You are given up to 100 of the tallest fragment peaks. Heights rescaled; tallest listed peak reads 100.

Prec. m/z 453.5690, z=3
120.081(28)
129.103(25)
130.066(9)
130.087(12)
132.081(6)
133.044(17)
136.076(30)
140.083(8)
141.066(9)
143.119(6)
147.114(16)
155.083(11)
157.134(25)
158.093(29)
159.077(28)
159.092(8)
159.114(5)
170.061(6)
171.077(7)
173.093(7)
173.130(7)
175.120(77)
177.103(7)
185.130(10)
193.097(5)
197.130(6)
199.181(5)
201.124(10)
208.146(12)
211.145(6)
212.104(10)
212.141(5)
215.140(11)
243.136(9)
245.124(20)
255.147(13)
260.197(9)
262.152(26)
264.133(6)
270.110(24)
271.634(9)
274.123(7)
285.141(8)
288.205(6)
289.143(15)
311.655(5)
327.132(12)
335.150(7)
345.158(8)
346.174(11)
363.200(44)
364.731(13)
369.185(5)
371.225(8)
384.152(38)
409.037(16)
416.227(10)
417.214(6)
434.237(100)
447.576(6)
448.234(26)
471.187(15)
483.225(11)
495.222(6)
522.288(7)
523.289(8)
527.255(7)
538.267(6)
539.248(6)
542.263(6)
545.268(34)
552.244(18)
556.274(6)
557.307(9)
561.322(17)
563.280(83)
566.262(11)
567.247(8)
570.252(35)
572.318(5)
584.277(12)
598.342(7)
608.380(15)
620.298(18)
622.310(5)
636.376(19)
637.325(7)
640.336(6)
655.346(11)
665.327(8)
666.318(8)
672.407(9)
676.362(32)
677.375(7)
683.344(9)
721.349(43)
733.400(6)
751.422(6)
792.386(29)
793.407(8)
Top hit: (cam)-VPDNSLLEATSR (confidence 0.45); alternatively VPD(cam)NSLLEATSR (confidence 0.30); alternatively something unlisted (confidence 0.25)
The site of the modification is ambiguous.
Peak annotations, assuming the first: 434.24 -> y4 | 563.28 -> y5 | 175.12 -> y1 | 363.20 -> y3 | 570.25 -> b5 | 545.27 -> y5-H2O | 676.36 -> y6 | 158.09 -> y1-NH3 | 262.15 -> y2 | 129.10 -> a1 | 245.12 -> y2-NH3 | 552.24 -> b5-H2O | 327.13 -> int(PDN) | 483.23 -> b4 | 346.17 -> y3-NH3 | 655.35 -> a6 | 416.23 -> y4-H2O | 683.34 -> b6 | 665.33 -> b6-H2O | 417.21 -> y4-NH3 | 640.34 -> int(PDNSLL)

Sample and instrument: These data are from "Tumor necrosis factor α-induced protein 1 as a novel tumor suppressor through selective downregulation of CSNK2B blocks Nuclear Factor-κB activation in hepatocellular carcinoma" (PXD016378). This one is from Homo sapiens. Anti-Myc co-immunoprecipitation from MHCC97H cells expressing Myc-TNFAIP1; SDS-PAGE, gel slices reduced (DTT), alkylated (IAM), trypsin digested, C18 desalted; EASY-nLC 1200 with Q Exactive HF-X. Experimental condition: strain: MHCC97H; material: cells; genotype: overexpression of Myc-tagged TNFAIP1; treatment: anti-Myc co-immunoprecipitation; extract: anti-Myc pull-down, in-gel tryptic digest. Digestion enzyme: trypsin. The measurements used Q Exactive HF-X as the mass spectrometer and HCD for fragmentation.